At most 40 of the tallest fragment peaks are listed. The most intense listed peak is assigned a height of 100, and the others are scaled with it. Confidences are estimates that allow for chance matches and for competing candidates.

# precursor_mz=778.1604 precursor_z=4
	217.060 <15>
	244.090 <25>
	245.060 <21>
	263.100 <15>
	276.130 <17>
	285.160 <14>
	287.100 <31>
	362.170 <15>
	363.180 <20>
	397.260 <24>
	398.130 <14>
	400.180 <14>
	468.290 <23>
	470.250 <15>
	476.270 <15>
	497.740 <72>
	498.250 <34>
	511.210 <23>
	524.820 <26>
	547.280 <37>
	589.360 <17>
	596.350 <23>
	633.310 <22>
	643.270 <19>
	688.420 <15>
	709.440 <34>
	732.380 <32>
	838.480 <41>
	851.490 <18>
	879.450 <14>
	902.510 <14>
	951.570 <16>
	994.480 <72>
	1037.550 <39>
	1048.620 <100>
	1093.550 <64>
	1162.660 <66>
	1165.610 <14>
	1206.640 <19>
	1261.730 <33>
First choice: KGHFYVFDVLDQDGNIVNPLEIQAHLK (very strong)
Mods: none
Molecular formula: C143H217N37O41
Monoisotopic mass: 3108.6033 Da
Precursor mass error: +3.0 ppm
Explained intensity: 68%
Bonds covered: 16 of 26
Source protein: Carnitine O-palmitoyltransferase 2, mitochondrial (Cpt2, P18886)
Organism: Rattus norvegicus
Neutral mass: 3108.612 Da
Residues whose order the peaks leave open: K1-F4, D11-I16, H25-K27
Peak labels:
287.100,int. DGN
362.170,int. VFD
397.260,y3
468.290,y4
470.250,b4
497.740,b8^2+
524.820,y9^2+
547.280,b9^2+
596.350,y5
633.310,b5
709.440,y6
732.380,b6
838.480,y7
879.450,b7
951.570,y8
994.480,b8
1048.620,y9
1093.550,b9
1162.660,y10
1206.640,b10
1261.730,y11

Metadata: Source species: Rattus norvegicus. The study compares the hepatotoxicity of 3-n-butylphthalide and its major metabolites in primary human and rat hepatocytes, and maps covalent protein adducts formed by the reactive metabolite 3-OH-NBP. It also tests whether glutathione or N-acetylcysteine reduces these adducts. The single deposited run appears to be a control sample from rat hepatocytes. Digestion enzyme: trypsin. The experiment used Q Exactive HF-X as its mass spectrometer.